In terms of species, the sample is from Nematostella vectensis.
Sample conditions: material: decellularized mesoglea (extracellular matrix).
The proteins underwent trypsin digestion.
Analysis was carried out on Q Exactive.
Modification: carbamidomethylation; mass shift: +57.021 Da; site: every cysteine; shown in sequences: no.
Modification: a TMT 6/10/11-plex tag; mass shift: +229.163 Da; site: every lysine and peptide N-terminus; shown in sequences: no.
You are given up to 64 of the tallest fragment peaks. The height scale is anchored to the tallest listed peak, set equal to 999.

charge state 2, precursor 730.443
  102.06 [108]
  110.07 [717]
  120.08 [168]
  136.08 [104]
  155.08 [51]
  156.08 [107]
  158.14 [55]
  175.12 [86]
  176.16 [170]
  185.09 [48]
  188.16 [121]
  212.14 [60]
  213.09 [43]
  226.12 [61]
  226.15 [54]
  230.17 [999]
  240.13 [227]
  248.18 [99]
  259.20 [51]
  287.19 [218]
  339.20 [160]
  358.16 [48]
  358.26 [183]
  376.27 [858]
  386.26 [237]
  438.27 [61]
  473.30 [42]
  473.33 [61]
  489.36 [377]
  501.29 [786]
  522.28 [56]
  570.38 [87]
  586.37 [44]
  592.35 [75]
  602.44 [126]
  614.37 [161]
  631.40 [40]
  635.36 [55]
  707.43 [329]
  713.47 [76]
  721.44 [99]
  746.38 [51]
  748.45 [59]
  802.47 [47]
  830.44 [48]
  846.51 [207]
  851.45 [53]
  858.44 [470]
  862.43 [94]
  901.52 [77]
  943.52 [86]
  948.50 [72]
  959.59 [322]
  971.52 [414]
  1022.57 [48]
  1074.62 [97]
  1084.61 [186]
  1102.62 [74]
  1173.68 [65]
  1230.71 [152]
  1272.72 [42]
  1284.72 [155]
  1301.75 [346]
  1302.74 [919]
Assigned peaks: 376.27 is y1, 489.36 is y2, 602.44 is y3, 846.51 is y5, 959.59 is y6, 1074.62 is y7, 1173.68 is y8, 287.19 is b1, 386.26 is b2, 501.29 is b3, 614.37 is b4, 858.44 is b6, 971.52 is b7, 1084.61 is b8, 713.47 is y4-H2O, 259.20 is a1, 358.26 is a2, 473.30 is a3, 586.37 is a4, 830.44 is a6, 943.52 is a7, 721.44 is prec-H2O^2, 358.16 is int(IDE), 102.06 is immonium E, 230.17 is intact tag
First choice: GVDIDEILK
Chance of being right: 99%
Modifications: only the fixed ones | Chemical formula: C60[13C]8H116N12[15N]2O20 | Cleavages seen: 7 of 8 | Protein: VWFA domain-containing protein (NEMVEDRAFT_v1g207953, A7S7E3)